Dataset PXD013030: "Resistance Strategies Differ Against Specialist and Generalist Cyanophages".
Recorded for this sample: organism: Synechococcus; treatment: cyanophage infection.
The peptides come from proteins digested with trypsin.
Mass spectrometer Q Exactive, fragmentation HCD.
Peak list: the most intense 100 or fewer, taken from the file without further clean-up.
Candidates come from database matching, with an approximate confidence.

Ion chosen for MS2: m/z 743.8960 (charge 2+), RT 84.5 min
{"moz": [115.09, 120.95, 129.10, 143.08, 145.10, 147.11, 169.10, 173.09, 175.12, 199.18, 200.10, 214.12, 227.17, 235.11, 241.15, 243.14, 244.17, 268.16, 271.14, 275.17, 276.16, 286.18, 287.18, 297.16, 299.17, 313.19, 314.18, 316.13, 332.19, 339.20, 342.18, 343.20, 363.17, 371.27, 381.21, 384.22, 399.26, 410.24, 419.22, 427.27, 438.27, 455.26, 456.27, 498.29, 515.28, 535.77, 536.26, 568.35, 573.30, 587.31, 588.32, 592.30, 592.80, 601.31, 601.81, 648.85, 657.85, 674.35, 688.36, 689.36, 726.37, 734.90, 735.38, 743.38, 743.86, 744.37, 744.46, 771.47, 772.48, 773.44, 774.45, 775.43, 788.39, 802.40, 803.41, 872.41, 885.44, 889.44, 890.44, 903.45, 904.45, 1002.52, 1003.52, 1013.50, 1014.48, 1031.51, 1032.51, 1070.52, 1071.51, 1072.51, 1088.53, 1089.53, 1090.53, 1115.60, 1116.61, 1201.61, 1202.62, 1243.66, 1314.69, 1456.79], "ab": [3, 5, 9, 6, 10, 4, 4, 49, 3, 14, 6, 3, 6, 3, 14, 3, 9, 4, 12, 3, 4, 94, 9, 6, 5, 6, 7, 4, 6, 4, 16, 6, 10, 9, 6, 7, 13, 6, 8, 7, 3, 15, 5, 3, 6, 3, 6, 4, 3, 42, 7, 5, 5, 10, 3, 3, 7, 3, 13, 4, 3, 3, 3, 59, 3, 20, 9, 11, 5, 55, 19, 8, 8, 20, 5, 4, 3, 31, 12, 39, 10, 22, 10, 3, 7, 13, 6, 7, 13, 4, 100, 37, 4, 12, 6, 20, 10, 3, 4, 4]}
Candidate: TALIGQTNTPASGGAK
Confidence: 0.99
Lower-ranked matches: none
PTMs: none; Formula: C62H107N19O23; Monoisotopic mass: 1485.7787 Da; Share of listed intensity explained: 57%; Cleavages seen: 12 of 15; Neutral mass: 1485.777 Da; Peptide ends: one end was not made by the enzyme; Stretches of unproven order: T1-A2, P10-A11, G14-A15
Explained peaks: y1-H2O = 129.10, a2 = 145.10, y1 = 147.11, internal-PA = 169.10, b2 = 173.09, internal-LI-CO = 199.18, internal-LI = 227.17, b3-H2O = 268.16, y3 = 275.17, b3 = 286.18, b3 M+1 = 287.18, internal-IGQ = 299.17, y4-H2O = 314.18, y4 = 332.19, a4 = 371.27, b4 = 399.26, y5 = 419.22, b5-H2O = 438.27, y12-H2O++ = 535.77, y12-NH3++ = 536.26, y7 = 587.31, y7 M+1 = 588.32, y13-H2O++ = 592.30, y13-H2O++ M+1 = 592.80, y13++ = 601.31, y13++ M+1 = 601.81, y14-H2O++ = 648.85, y14++ = 657.85, y8 = 688.36, y8 M+1 = 689.36, precursor-NH3++ = 735.38, y9 = 802.40, y9 M+1 = 803.41, y10-H2O = 885.44, y10 = 903.45, y10 M+1 = 904.45, y11-H2O = 1013.50, y11-NH3 = 1014.48, y11 = 1031.51, y11 M+1 = 1032.51, y12-H2O = 1070.52, y12-NH3 = 1071.51, y12-NH3 M+1 = 1072.51, y12 = 1088.53, y12 M+1 = 1089.53, y13 = 1201.61, y13 M+1 = 1202.62